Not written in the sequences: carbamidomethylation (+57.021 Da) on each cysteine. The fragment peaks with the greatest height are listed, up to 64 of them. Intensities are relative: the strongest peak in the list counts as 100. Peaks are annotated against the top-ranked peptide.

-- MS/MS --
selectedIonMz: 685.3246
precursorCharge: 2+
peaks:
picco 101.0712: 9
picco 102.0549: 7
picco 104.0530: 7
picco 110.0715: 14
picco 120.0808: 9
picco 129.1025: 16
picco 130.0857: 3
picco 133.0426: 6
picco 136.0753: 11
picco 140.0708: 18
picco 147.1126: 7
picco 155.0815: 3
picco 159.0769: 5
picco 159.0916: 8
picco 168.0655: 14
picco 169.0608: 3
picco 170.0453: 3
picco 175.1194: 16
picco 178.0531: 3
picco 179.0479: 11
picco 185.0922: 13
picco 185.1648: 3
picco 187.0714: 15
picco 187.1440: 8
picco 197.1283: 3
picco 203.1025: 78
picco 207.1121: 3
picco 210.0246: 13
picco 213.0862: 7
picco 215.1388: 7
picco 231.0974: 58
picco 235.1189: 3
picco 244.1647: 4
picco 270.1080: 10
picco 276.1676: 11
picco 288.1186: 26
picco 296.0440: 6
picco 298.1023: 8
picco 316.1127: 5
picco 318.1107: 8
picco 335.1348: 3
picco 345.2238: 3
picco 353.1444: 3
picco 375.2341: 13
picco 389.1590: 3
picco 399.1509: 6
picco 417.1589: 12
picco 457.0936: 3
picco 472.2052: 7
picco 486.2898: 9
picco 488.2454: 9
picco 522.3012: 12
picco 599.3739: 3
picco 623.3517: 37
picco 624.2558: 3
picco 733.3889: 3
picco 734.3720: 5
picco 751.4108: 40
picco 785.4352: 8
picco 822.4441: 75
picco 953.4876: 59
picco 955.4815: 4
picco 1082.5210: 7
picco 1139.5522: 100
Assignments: y(10)+ at 1139.5522; a(2)+ at 203.1025; y(7)+ at 822.4441; y(8)+ at 953.4876; b(2)+ at 231.0974; y(6)+ at 751.4108; y(5)+ at 623.3517; b(3)+ at 288.1186; y(1)+ at 175.1194; EG internal at 187.0714; y(3)+ at 375.2341; y(4)+ at 522.3012; b(4)+ at 417.1589; b(3)-H2O+ at 270.1080; Q immonium at 101.0712; F immonium at 120.0808; EGE-H2O internal at 298.1023; GEM internal at 318.1107; E immonium at 102.0549; b(2)-H2O+ at 213.0862; y(9)+ at 1082.5210; M immonium at 104.0530; b(4)-H2O+ at 399.1509; y(6)-NH3+ at 734.3720; EG-CO internal at 159.0769; EGE internal at 316.1127; y(6)-H2O+ at 733.3889; EG-H2O internal at 169.0608
Ranked matches:
#1 TEGEMAQTFSLR 0.99
Elemental formula: C57H92N16O21S
Theoretical neutral mass: 1368.6344 Da
Precursor error: +0.2 ppm
Explained intensity: 72%
Bonds covered: 9 of 11
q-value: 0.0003
Source protein: Mitochondrial import receptor subunit TOM70 (NEMVEDRAFT_v1g234457, A7RTM1)
Position in protein: 533-544
Precursor neutral mass: 1368.635 Da

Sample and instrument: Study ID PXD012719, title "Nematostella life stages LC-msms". Source species: Nematostella vectensis. The proteins underwent trypsin digestion. MS/MS acquired on Q Exactive. These are deconvoluted peaks, so an ion of higher charge, the precursor included, can appear at its 1+ m/z.